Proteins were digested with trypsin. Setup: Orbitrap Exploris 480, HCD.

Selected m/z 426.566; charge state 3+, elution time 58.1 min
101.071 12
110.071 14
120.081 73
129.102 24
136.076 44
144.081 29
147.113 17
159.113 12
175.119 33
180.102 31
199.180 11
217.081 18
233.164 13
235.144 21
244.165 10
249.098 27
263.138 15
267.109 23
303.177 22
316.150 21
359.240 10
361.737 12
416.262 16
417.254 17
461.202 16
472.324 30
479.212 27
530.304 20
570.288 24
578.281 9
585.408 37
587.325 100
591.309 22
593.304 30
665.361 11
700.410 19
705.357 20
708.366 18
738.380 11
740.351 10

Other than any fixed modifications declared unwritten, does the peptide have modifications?
No modification to report.

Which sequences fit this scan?
- VYSEVIGNIQR (near certain)

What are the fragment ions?
y5+ 587.325, immonium Y 136.076, y1+ 175.119, b4+ 479.212, y2+ 303.177, a2+ 235.144, int SEV 316.150, y4+ 530.304, y6+ 700.410, b4-H2O+ 461.202, y3+ 416.262, b2+ 263.138, immonium Q 101.071, b5+ 578.281

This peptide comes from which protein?
Pyrophosphate--fructose 6-phosphate 1-phosphotransferase (pfp, A0A174X686, Parabacteroides distasonis), residues 222 to 232; the same sequence is also encoded elsewhere (other genes: 3).

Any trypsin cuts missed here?
It has none.